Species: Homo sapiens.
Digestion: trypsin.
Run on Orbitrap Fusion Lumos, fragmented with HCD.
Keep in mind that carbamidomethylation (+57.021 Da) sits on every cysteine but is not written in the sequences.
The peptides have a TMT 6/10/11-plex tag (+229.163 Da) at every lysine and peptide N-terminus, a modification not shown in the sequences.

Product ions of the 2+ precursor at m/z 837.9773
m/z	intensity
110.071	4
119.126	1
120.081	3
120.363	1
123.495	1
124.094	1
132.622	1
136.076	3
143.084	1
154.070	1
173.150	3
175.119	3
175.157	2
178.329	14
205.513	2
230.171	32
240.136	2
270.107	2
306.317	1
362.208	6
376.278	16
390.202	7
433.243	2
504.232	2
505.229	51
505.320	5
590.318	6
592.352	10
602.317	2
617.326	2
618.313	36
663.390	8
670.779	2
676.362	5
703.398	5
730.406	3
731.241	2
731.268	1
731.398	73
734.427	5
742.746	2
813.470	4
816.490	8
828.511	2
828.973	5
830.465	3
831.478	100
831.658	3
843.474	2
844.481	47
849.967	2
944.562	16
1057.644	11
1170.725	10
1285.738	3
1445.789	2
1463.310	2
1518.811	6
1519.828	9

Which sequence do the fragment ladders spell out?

The precursor, m/z 837.9773 with charge state 2+, has neutral mass 1673.940 Da.

Reading the y ions from the C-terminus, with water plus a proton (19.018) as the start:
y1 376.278: +357.260 = K(+229.16)
y2 505.320: +129.042 = E
y3 592.352: +87.032 = S
y4 663.390: +71.038 = A
y5 734.427: +71.037 = A
y6 831.478: +97.051 = P
y7 944.562: +113.084 = L/I
y8 1057.644: +113.082 = L/I
y9 1170.725: +113.081 = L/I
Beyond the last y ion, up to the whole peptide (MH+): 504.22 = a mass that would fit C(+57.02) + D, after taking off the terminal +229.16

Starting from a proton (1.007), the b series reads from the N-terminus:
b1 390.202: +389.195 = C(+57.02) with the terminal +229.16
b2 505.229: +115.027 = D
b3 618.313: +113.084 = L/I
b4 731.398: +113.085 = L/I
b5 844.481: +113.083 = L/I

Match: CDILIPAASEK, calculated mass 1673.943 Da. Note that the steps do not separate L from I.

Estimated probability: 99%
What each peak is:
| m/z | ion |
|---|---|
| 376.278 | y1 |
| 505.320 | y2 |
| 592.352 | y3 |
| 663.390 | y4 |
| 734.427 | y5 |
| 831.478 | y6 |
| 944.562 | y7 |
| 1057.644 | y8 |
| 1170.725 | y9 |
| 390.202 | b1 |
| 505.229 | b2 |
| 618.313 | b3 |
| 731.398 | b4 |
| 844.481 | b5 |
| 813.470 | y6-H2O |
| 362.208 | a1 |
| 590.318 | a3 |
| 703.398 | a4 |
| 816.490 | a5 |
| 828.973 | precursor-H2O²⁺ |
| 143.084 | internal AA |
| 240.136 | internal PAA |
| 230.171 | tag ion |